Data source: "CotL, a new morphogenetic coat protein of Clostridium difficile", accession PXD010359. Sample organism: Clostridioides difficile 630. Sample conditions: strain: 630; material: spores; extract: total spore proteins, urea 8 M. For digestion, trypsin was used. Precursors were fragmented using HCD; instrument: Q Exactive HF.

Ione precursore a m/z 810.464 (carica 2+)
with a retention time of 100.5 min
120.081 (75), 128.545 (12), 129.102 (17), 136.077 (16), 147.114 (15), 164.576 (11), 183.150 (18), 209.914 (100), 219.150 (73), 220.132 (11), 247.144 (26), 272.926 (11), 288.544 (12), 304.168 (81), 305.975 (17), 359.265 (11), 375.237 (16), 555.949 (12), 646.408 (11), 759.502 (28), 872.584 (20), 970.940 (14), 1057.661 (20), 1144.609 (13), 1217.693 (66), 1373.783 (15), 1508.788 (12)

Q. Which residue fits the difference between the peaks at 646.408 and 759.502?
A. A residue mass of 113.084, that of leucine or isoleucine (L/I), matches the observed gap of 113.094.

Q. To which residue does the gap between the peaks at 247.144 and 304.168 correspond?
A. The observed gap, 57.024, agrees with the residue mass of glycine (G), 57.021.

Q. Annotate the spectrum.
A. 120.081 [immonium F]; 129.102 [y1-H2O+]; 147.114 [y1+]; 219.150 [a2+]; 247.144 [b2+]; 304.168 [b3+]; 359.265 [y3+]; 646.408 [y6+]; 759.502 [y7+]; 872.584 [y8+]; 1057.661 [y10+]; 1217.693 [y11+]; 1373.783 [y13+]

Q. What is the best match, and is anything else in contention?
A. VFGVC[Carbamidomethyl]NALLSSLLVK (confidence 99%)

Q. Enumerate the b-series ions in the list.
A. b2 and b3.

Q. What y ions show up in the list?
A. y1, y3, y6, y7, y8, y10, y11 and y13.